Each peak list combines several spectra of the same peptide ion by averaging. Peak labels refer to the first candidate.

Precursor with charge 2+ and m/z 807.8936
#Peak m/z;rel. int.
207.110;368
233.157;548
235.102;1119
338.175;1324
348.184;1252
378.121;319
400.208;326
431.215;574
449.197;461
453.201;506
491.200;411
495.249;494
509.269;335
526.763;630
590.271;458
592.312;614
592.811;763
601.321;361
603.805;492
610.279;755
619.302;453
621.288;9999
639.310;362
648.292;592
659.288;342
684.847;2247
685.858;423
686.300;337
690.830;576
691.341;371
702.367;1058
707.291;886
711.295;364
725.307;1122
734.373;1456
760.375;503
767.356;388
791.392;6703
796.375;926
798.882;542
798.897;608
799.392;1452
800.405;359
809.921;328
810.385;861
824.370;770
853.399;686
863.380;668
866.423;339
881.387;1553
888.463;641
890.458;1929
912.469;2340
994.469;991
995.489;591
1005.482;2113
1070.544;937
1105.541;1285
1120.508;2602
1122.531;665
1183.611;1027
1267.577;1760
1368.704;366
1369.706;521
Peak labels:
338.175,y2 +YR
453.201,y3 +D
621.288,y5 +PA
734.373,y6 +I
791.392,y7 +G
890.458,y8 +V
1005.482,y9 +D
1120.508,y10 +D
1267.577,y11 +F
690.830,y12++ +L
235.102,b2 +SF
348.184,b3 +L
495.249,b4 +F
610.279,b5 +D
725.307,b6 +D
824.370,b7 +V
881.387,b8 +G
994.469,b9 +I
707.291,b6-H2O
863.380,b8-H2O
207.110,a2
796.375,a7
853.399,a8
798.882,parent-H2O++
378.121,int. FDD
491.200,int. LFDD
691.341,y12++ isotope
995.489,b9 isotope
Best candidate: SFLFDDVGIPADYR
Assignment confidence: confident
PTMs: none; Theoretical neutral mass: 1613.7726 Da; Share of listed intensity explained: 64%; Protein match: Catalase isozyme 2 (CAT2, P12365); Protein's organism: Zea mays; Order taken from the database: S1-F2, P10-A11, Y13-R14

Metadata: Derived from Zea mays. MS2 fragmentation method: CID.